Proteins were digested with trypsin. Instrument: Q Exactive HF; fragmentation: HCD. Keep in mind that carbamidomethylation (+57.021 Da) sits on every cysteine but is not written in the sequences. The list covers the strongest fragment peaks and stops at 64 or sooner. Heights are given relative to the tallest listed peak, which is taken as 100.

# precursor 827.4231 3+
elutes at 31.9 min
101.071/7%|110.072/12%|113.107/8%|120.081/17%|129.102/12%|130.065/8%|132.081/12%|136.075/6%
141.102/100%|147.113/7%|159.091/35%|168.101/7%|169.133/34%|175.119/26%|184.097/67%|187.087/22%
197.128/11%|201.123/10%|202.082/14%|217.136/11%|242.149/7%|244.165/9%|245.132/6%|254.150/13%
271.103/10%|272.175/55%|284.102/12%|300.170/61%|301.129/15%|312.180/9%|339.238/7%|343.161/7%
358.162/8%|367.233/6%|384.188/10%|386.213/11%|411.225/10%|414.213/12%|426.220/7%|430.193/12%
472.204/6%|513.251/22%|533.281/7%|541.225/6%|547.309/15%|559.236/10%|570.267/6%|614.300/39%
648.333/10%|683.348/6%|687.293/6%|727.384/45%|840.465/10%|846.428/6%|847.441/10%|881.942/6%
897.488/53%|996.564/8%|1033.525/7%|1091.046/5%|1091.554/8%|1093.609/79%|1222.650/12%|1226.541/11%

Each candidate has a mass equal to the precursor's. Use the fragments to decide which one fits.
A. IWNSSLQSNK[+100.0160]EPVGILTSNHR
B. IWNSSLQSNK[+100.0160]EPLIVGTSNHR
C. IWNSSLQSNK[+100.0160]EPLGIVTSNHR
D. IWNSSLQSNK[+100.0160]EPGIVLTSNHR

IWNSSLQSNK[+100.0160]EPVGILTSNHR, candidate A.

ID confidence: very high
Assignments:
* 101.071 = imm. Q
* 110.072 = imm. H
* 159.091 = imm. W
* 169.133 = PV-CO internal
* 175.119 = y1
* 197.128 = PV internal
* 201.123 = SL internal
* 202.082 = NS internal
* 242.149 = LQ internal
* 254.150 = PVG internal
* 272.175 = a2
* 300.170 = b2
* 301.129 = WN internal
* 312.180 = y2
* 343.161 = NK[+100.0160] internal
* 358.162 = K[+100.0160]E internal
* 367.233 = PVGI internal
* 414.213 = b3
* 426.220 = y3
* 430.193 = SNK[+100.0160] internal
* 472.204 = NK[+100.0160]E internal
* 513.251 = y4
* 547.309 = y10²⁺
* 559.236 = SNK[+100.0160]E internal
* 570.267 = b5-H2O
* 614.300 = y5
* 683.348 = b6-H2O
* 727.384 = y6
* 840.465 = y7
* 881.942 = y15-NH3²⁺
* 897.488 = y8
* 996.564 = y9
* 1091.046 = y19²⁺
* 1091.554 = y19²⁺ iso1
* 1093.609 = y10
* 1222.650 = y11